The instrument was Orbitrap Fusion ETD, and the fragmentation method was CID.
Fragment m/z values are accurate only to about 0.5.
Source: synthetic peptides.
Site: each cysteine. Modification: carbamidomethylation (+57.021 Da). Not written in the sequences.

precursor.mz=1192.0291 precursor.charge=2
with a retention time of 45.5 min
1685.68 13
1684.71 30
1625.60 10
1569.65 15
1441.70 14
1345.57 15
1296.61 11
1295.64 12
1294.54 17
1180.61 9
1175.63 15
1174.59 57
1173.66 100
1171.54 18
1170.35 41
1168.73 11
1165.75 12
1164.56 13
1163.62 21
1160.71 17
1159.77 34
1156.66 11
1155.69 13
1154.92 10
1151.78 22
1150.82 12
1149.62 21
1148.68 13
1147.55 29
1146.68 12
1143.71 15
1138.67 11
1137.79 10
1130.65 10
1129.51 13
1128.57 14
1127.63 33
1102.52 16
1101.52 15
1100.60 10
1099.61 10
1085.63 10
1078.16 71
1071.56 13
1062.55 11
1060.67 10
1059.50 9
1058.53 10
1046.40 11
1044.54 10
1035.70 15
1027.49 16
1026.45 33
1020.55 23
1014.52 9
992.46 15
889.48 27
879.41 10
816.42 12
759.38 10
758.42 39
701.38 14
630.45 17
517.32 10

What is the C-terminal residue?
The residue is lysine (K).

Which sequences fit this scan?
EVGDGLQDQM(+15.99)NCMMGALQELK (prob. 99%)

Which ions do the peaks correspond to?
517.32  y4
630.45  y5
701.38  y6
758.42  y7
889.48  y8
1020.55  y9
1180.61  y10
1294.54  y11
1441.70  y12
1569.65  y13
1684.71  y14
1078.16  y19++
1127.63  y20++
1625.60  b14
1345.57  b12-H2O
759.38  y7 isotope
1295.64  y11 isotope
1685.68  y14 isotope

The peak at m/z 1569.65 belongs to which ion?
Identity of m/z 1569.65: y13 - the last 13 residues (QMNCMMGALQELK), charge 1+.

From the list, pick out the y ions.
y4, y5, y6, y7, y8, y9, y10, y11, y12, y13, y14, y19 and y20.

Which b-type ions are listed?
b14.